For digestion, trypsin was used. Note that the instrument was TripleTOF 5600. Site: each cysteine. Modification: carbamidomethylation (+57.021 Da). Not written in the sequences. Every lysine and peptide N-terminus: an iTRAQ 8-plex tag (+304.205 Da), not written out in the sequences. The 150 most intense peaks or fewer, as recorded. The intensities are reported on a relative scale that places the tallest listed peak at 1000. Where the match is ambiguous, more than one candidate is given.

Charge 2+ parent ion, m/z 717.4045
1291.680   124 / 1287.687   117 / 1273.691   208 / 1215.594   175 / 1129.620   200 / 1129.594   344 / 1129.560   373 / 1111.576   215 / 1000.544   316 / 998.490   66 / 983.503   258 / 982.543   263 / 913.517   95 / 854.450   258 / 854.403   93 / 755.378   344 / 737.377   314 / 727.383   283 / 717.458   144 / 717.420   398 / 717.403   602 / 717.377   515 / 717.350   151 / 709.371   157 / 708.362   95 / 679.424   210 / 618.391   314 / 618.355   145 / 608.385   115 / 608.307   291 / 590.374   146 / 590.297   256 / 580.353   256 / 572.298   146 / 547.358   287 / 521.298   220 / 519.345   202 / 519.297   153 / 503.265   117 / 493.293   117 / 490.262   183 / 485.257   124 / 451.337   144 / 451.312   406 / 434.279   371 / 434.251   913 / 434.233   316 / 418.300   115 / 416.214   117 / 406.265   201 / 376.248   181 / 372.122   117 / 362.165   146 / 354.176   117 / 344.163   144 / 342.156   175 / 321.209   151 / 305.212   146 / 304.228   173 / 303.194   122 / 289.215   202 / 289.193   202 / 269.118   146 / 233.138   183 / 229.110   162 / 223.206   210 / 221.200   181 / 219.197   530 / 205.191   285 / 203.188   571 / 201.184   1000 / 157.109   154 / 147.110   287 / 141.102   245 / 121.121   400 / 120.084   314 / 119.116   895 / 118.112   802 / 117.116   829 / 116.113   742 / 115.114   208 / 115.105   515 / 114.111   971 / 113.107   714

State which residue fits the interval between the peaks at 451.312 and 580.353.
Gap of 129.041 observed, consistent with residue mass 129.043 for glutamate (E).

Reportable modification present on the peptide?
Negative.

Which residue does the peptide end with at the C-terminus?
Lysine [K].

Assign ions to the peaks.
451.312 y1, 580.353 y2, 679.424 y3, 913.517 y5, 1000.544 y6, 434.251 b1, 608.307 b3, 755.378 b4, 854.450 b5, 983.503 b6, 434.279 y1-NH3, 982.543 y6-H2O, 503.265 b2-H2O, 590.297 b3-H2O, 737.377 b4-H2O, 406.265 a1, 493.293 a2, 727.383 a4, 717.403 parent++, 113.107 reporter, 114.111 reporter, 115.105 reporter, 115.114 reporter, 116.113 reporter, 117.116 reporter, 118.112 reporter, 119.116 reporter, 121.121 reporter

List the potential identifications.
ESSFVEK (very strong, 99%)

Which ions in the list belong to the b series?
b1, b3, b4, b5 and b6.

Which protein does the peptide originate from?
NADPH--cytochrome P450 reductase (Por, P00388), residues 66 to 72.

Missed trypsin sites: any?
No, none.